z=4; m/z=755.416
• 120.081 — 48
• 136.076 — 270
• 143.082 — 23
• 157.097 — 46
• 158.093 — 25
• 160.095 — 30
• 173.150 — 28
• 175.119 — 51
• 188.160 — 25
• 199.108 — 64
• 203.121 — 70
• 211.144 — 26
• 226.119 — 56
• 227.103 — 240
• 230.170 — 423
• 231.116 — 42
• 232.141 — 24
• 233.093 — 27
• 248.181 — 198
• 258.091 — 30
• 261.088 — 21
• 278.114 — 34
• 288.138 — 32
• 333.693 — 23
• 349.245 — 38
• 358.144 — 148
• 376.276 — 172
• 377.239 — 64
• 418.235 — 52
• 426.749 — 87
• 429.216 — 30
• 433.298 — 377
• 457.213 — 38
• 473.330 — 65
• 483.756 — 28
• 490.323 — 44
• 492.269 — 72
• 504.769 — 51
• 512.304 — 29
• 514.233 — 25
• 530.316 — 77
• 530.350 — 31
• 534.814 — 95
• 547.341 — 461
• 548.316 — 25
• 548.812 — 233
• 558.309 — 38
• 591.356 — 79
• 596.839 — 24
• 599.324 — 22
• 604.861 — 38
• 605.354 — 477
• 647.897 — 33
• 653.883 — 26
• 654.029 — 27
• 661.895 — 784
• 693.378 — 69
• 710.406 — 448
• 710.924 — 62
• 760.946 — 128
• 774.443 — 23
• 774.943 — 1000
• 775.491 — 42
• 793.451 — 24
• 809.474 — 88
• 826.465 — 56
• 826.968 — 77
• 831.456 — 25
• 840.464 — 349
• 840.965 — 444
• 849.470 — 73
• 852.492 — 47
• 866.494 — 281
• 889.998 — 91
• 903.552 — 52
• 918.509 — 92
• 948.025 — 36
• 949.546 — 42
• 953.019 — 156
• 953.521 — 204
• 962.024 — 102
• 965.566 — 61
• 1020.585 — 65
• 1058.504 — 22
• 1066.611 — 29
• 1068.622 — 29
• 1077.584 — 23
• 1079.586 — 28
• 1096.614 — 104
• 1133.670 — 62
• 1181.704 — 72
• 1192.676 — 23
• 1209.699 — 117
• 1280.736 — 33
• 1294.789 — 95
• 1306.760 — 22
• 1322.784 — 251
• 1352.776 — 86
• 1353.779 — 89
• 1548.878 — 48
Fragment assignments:
  136.076 imm(Y)
  157.097 int(VG)
  199.108 int(PE-28)
  203.121 int(MV-28)
  211.144 int(LP)
  227.103 int(PE)
  230.170 whole tag
  231.116 int(MV)
  278.114 int(YN)
  288.138 int(MVG)
  358.144 int(PEM)
  376.276 y1
  418.235 b5-17^2
  426.749 b5^2
  433.298 y2
  457.213 int(PEMV)
  483.756 b6-17^2
  492.269 b6^2
  514.233 int(PEMVG)
  530.316 y3-17
  547.341 y3
  548.812 b7^2
  596.839 b8-17^2
  605.354 b8^2
  661.895 b9^2
  693.378 y4-17
  710.406 y4
  774.943 b11^2
  809.474 y5
  831.456 b12-18^2
  840.464 b12^2
  840.965 b12^2 isotope
  849.470 y6-17
  852.492 b5
  866.494 y6
  889.998 b13^2
  918.509 b14^2
  953.019 b15-18^2
  953.521 b15-18^2 isotope
  962.024 b15^2
  965.566 y7
  1068.622 a7
  1079.586 b7-17
  1096.614 b7
  1181.704 a8
  1192.676 b8-17
  1209.699 b8
  1294.789 a9
  1322.784 b9
  1548.878 b11
Top hit: (+229.16)-THLRDMIILPEMVGSMVGVYNGK(+229.16), probability 99%
PTMs: a TMT 6/10/11-plex tag on the N-terminus and a TMT 6/10/11-plex tag on K23
Intensity explained: 79%
Cleavages seen: 17 of 22
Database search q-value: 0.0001
Organism: Mus musculus
Order not fixed by the main ion series: T1-D5, P10-E11

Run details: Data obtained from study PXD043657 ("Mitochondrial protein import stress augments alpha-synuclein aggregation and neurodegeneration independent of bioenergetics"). Taxonomy: Mus musculus. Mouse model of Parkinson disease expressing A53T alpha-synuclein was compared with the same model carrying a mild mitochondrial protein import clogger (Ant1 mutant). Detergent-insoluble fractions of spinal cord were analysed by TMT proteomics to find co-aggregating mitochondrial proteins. Sample details: material: spinal cord, Triton X-100 insoluble fraction; extract: 0.5% Triton X-100 insoluble fraction. The digesting enzyme was trypsin. MS instrument: Orbitrap Fusion Lumos.